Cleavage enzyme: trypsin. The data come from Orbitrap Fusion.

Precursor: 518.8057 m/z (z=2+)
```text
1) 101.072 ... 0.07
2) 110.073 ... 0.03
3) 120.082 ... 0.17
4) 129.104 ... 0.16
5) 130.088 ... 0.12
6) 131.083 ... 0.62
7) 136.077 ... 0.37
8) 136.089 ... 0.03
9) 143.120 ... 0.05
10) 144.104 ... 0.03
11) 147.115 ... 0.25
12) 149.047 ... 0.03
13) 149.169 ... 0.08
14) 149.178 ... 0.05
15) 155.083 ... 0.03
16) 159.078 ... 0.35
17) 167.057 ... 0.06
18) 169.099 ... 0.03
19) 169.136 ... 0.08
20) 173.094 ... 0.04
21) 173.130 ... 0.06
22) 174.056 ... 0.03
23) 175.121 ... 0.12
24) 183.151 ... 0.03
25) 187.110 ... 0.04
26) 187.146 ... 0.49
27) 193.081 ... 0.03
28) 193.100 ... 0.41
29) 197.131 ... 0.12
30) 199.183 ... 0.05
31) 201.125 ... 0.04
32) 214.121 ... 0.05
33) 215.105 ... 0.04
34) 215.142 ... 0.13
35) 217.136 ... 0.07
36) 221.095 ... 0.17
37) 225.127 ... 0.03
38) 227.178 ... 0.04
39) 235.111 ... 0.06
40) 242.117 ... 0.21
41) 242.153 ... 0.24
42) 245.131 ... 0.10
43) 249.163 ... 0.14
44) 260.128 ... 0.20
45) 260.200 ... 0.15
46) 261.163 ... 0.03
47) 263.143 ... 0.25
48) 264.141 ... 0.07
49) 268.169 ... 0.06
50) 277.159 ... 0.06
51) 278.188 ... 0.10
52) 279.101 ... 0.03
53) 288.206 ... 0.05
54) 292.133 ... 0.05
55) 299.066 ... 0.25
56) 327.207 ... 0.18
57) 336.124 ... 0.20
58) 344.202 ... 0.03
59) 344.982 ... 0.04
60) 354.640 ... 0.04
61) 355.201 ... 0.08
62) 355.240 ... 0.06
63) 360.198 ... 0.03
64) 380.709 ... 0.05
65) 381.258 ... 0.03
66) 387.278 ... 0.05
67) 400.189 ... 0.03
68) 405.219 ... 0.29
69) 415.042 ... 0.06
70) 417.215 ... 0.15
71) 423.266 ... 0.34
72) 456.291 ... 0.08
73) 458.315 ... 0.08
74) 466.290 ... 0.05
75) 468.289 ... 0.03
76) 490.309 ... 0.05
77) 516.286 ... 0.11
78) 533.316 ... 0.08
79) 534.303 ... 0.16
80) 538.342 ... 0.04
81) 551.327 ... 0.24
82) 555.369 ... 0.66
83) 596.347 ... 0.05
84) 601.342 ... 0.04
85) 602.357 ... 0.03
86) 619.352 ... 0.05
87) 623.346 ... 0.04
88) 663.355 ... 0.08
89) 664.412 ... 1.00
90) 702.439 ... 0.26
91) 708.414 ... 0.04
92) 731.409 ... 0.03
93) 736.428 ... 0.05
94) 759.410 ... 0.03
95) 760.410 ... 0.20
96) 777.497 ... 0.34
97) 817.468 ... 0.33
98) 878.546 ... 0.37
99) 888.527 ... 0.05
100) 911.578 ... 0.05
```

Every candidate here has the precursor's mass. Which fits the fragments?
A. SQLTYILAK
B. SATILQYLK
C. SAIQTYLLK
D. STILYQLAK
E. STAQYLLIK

SATILQYLK (B).

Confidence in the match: 99%
Interpreted peaks: 147.115 y1, 260.200 y2, 423.266 y3, 551.327 y4, 664.412 y5, 777.497 y6, 878.546 y7, 159.078 b2, 260.128 b3, 129.104 y1-H2O, 130.088 y1-NH3, 533.316 y4-H2O, 534.303 y4-NH3, 466.290 y8-H2O^2, 242.117 b3-H2O, 355.201 b4-H2O, 468.289 b5-H2O, 596.347 b6-H2O, 759.410 b7-H2O, 131.083 a2, 355.240 ILQ internal, 405.219 LQY internal, 456.291 TILQ internal, 101.072 immonium Q, 136.077 immonium Y
Likely interfering peptide: GYDFPAVLR (2+, m/z 519.27): 175.121 y1, 221.095 b2, 288.206 y2, 336.124 b3, 387.278 y3, 458.315 y4, 555.369 y5, 702.439 y6, 817.468 y7